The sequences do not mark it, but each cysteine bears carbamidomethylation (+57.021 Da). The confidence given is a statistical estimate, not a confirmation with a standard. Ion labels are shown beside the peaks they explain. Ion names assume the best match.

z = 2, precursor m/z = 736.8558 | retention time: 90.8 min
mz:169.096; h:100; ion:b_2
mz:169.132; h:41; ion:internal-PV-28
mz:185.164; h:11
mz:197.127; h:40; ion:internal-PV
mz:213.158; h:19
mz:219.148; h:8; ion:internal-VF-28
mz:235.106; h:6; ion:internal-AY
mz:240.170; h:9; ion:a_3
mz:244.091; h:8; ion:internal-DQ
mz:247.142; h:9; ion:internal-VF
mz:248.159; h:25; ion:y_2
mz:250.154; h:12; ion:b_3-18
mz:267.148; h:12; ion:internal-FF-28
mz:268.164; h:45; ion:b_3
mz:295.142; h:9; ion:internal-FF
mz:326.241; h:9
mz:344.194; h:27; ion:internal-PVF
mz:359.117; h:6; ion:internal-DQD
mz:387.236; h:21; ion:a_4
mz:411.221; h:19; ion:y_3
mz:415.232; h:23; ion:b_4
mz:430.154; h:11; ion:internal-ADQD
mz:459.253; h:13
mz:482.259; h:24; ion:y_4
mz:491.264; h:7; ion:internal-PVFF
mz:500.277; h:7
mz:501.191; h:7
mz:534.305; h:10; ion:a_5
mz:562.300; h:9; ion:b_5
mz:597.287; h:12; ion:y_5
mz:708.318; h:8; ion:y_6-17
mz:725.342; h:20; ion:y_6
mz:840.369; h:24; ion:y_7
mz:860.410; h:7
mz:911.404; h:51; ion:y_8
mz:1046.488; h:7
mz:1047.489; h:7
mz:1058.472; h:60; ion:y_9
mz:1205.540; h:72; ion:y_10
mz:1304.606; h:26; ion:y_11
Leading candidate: APVFFADQDAYTK - very strong, 99%
Modified residues: none
Calculated monoisotopic mass: 1471.6983 Da
Error: -0.9 ppm
Share of listed intensity explained: 90%
Cleavages seen: 10 of 12
Precursor neutral mass: 1471.697 Da

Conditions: The proteins underwent trypsin digestion. The instrument in this experiment was Q Exactive; ions were fragmented by HCD.